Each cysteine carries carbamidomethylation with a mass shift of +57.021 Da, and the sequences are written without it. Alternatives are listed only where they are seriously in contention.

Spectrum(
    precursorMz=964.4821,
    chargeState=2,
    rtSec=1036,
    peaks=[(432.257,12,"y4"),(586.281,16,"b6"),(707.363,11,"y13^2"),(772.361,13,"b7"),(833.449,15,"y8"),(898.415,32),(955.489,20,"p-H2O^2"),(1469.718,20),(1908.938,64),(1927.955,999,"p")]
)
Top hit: ESQLGAWVSHQSSVISGR
Match confidence: strong, 90%
Also possible: none close
Chemical formula: C82H130N26O28 | From protein: Pyridoxamine 5'-phosphate oxidase (Amuc_1262, B2URK2) | Position in protein: 129-146 | Organism: Akkermansia muciniphila | Measured neutral mass: 1926.950 Da | Residues whose order the peaks leave open: E1-G5, V8-H10, Q11-V14, I15-R18

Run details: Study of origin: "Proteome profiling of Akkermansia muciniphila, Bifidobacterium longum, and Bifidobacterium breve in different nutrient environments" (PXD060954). In terms of species, the sample is from Akkermansia muciniphila ATCC BAA-835. Recorded for this sample: strain: ATCC BAA-835; treatment: monoculture; medium: BHI base medium; material: cell pellet; time: 24 h. The protease here was trypsin. Instrument = timsTOF Pro.